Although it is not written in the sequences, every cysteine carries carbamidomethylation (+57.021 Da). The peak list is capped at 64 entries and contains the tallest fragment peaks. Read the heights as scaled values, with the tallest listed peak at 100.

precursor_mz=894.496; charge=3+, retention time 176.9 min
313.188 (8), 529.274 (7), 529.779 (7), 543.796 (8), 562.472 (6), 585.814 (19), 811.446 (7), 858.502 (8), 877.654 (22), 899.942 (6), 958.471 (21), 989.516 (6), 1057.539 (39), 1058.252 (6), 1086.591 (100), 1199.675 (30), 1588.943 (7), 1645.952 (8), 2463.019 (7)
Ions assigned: 858.502: y7, 1086.591: y9 +PM, 543.796: y9^2+, 1199.675: y10 +L, 958.471: b9, 1057.539: b10 +V, 313.188: internal LAQ
Best match: VLQGVNSEMVLAQLLPMVEQLLEK (good, 90%)
Modified residues: none; Elemental formula: C119H205N29O36S2; Calculated mass: 2680.4543 Da; Bond coverage: 5 of 23; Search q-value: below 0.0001; Source protein: HEAT repeat-containing protein 1 (Heatr1, G3X9B1); Residues: 1021-1044; Precursor neutral mass: 2680.466 Da; Stretches of unproven order: V1-M9, L11-L14, P16-M17, V18-K24

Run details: The sample material stems from Mus musculus. The sample: strain: EL4; tumor type: T cell lymphoma; extract: membrane-enriched fraction. The digest was prepared with trypsin. Peptides were fragmented with HCD and the spectra were recorded on Q Exactive.